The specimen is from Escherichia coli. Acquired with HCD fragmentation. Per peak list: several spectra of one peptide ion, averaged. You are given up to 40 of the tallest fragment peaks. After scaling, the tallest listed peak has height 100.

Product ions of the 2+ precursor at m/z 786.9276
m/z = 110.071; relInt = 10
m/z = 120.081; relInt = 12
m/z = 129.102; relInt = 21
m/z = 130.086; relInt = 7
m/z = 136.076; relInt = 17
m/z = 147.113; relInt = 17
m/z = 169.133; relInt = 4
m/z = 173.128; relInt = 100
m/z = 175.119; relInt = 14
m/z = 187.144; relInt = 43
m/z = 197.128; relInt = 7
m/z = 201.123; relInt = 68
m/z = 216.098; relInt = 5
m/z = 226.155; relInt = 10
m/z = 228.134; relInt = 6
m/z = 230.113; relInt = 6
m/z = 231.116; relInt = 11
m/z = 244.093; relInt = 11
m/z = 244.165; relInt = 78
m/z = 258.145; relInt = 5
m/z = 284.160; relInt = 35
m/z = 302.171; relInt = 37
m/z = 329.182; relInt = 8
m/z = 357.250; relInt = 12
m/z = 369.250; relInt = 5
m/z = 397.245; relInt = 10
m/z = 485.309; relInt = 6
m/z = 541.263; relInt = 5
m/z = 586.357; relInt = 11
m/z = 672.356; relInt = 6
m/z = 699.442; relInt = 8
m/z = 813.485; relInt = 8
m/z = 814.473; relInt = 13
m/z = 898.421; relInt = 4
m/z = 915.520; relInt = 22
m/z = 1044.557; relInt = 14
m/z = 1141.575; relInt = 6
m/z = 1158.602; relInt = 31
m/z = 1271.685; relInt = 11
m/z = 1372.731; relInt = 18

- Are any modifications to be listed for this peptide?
  Nope.

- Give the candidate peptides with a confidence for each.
  TVTLNETDLTQIPK
Estimated probability: 99%
Other possibilities: -

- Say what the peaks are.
  147.113 y1+
244.165 y2+
357.250 y3+
485.309 y4+
586.357 y5+
699.442 y6+
814.473 y7+
915.520 y8+
1044.557 y9+
1158.602 y10+
1271.685 y11+
1372.731 y12+
201.123 b2+
302.171 b3+
129.102 y1-H2O+
130.086 y1-NH3+
226.155 y2-H2O+
1141.575 y10-NH3+
284.160 b3-H2O+
397.245 b4-H2O+
173.128 a2+
216.098 int NE-CO
228.134 int LN
230.113 int TQ
244.093 int NE
329.182 int TLN